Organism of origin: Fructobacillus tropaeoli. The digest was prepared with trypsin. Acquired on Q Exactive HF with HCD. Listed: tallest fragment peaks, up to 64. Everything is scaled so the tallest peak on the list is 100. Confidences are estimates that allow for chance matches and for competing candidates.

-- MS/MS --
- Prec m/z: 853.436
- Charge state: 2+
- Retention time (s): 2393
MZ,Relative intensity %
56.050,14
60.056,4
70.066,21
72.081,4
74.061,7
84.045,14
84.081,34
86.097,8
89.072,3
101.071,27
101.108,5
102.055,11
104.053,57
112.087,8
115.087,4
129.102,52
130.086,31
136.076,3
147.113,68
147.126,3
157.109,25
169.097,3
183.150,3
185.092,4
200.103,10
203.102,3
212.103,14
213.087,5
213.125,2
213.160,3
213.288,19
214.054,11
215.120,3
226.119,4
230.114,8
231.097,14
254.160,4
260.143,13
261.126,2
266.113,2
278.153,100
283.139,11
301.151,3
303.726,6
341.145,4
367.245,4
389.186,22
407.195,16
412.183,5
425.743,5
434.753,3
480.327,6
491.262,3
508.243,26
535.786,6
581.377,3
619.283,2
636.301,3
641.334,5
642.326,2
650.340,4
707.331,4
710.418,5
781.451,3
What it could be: {"RPIITEASMAQTEMK": "99%"}
Elemental formula: C71H124N20O24S2 | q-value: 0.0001
Peak identities: 278.15 -> y2 | 147.11 -> y1 | 104.05 -> immonium M | 129.10 -> y1-H2O | 84.08 -> immonium K-NH3 | 130.09 -> y1-NH3 | 101.07 -> immonium Q | 508.24 -> y4 | 389.19 -> y3-H2O | 70.07 -> immonium P | 407.20 -> y3 | 84.05 -> immonium E-H2O | 212.10 -> internal QT-H2O | 231.10 -> internal TE | 260.14 -> y2-H2O | 283.14 -> internal AQT-H2O | 102.06 -> immonium E | 200.10 -> internal AQ | 86.10 -> immonium L/I | 230.11 -> internal QT | 112.09 -> immonium R-NH3 | 74.06 -> immonium T | 535.79 -> b10++ | 480.33 -> b4 | 425.74 -> b8-H2O++ | 213.09 -> internal TE-H2O | 641.33 -> b12-H2O++ | 710.42 -> b6 | 101.11 -> immonium K | 707.33 -> y6 | 367.25 -> b3 | 650.34 -> b12++ | 254.16 -> b2 | 491.26 -> b9-H2O++ | 203.10 -> internal TE-CO | 636.30 -> y5 | 781.45 -> b7 | 301.15 -> internal AQT | 581.38 -> b5 | 261.13 -> y2-NH3